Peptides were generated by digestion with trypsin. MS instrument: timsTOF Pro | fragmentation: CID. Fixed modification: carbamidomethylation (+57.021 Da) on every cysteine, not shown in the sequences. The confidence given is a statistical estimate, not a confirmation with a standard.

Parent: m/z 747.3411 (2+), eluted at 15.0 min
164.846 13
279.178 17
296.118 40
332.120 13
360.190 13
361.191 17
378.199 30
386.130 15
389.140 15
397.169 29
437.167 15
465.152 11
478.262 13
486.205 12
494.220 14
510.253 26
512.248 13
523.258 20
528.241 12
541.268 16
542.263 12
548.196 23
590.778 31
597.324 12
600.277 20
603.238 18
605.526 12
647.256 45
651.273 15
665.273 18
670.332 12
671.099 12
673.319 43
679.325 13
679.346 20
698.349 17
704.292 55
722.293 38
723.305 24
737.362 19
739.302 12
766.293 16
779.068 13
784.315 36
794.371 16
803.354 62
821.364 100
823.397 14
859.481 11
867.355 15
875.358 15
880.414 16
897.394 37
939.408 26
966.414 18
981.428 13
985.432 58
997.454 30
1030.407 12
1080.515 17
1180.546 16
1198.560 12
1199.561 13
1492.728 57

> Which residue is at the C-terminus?
Asparagine, written N.

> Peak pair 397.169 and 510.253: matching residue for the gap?
Gap of 113.084 observed, consistent with residue mass 113.084 for leucine or isoleucine (L/I).

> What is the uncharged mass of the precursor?
The calculation (m/z − 1.00728) × 2 returns 1492.668 Da.

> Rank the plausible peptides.
TVDEGYGVYLTYN
Chance of being right: 99%

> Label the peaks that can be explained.
b8 821.364 | b8-H2O 803.354 | b7-H2O 704.292 | b6-H2O 647.256 | y5 673.319 | y2 296.118 | b7 722.293 | int YLT 378.199 | y3 397.169 | y4 510.253 | b6 665.273 | b9-H2O 966.414 | b11-H2O 1180.546 | int YLT-H2O 360.190 | b11 13C 1199.561 | b11 1198.560

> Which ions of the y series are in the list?
y2, y3, y4 and y5.